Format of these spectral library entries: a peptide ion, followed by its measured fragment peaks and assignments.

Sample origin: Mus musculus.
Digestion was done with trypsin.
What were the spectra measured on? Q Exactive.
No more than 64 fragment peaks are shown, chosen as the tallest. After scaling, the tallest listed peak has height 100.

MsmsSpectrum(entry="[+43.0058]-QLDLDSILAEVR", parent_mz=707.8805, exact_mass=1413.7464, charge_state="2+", peaks=[(144.08, 10, "a1"), (159.09, 7), (172.07, 13, "b1"), (257.16, 55, "a2"), (274.19, 15, "y2"), (285.16, 10, "b2"), (400.18, 14, "b3"), (587.35, 14, "y5"), (787.47, 58, "y7"), (902.49, 43, "y8"), (1015.58, 45, "y9"), (1130.60, 100, "y10")])
Confidence: 85%